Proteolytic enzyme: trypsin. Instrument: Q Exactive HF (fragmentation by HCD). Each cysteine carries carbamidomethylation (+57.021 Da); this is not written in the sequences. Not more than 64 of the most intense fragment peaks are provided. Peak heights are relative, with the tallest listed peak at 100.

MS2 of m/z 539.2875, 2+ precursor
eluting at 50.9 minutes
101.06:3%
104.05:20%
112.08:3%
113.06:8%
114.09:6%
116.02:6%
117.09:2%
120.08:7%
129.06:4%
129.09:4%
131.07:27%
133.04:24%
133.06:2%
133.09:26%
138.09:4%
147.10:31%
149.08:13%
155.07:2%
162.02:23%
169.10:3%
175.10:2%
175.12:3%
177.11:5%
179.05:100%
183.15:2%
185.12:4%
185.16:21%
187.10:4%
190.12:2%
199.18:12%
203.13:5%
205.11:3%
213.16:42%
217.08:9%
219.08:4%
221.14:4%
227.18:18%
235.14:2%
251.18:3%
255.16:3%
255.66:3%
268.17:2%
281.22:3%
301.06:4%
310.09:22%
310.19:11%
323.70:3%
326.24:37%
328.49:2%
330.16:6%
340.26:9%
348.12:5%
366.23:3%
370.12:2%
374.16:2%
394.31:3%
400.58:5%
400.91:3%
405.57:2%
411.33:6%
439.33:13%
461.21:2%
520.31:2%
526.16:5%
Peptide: VLLLITDMC [99%]
PTMs: only the fixed ones
Chemical formula: C47H84N10O14S2
Share of listed intensity explained: 56%
Precursor neutral mass: 1076.560 Da
Order not fixed by the main ion series: V1-L2, T6-D7
Peaks accounted for:
104.05 Imm-M
133.04 Imm-C(cam)
179.05 y1
185.16 a2
199.18 internal LL-CO
213.16 b2
217.08 internal TD
227.18 internal LL
310.09 y2
326.24 b3
330.16 internal ITD
340.26 internal LLL
348.12 internal TDM
411.33 a4
439.33 b4
526.16 y4